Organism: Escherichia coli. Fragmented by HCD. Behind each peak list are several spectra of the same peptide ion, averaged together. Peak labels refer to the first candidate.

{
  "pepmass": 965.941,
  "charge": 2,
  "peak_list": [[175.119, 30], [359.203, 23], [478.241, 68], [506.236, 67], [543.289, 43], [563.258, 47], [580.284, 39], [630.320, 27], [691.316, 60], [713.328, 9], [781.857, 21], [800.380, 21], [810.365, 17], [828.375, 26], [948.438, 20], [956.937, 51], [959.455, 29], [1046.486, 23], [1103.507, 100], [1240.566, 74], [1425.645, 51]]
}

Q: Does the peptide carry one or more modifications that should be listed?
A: Yes, it has cyclisation to pyroglutamate on Q1.

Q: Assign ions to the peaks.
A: 175.119 is y1 +R, 359.203 is y3 +PS, 543.289 is y5 +PS, 630.320 is y6 +S, 959.455 is y10, 1046.486 is y11 +S, 1103.507 is y12 +G, 1240.566 is y13 +H, 1425.645 is y15 +GQ, 713.328 is y15^2, 781.857 is y16^2 +H, 810.365 is y17^2 +G, 506.236 is b5, 563.258 is b6 +G, 691.316 is b7 +Q, 828.375 is b8 +H, 478.241 is a5, 800.380 is a8, 956.937 is precursor-H2O^2

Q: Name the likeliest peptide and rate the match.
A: Q(pyro)SLGHGQHGSGSGQSPSPSR, 99%

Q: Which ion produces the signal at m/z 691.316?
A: You are looking at b7 at m/z 691.316, which corresponds to the first 7 residues (QSLGHGQ), charge 1+.

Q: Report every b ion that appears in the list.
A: b5, b6, b7 and b8.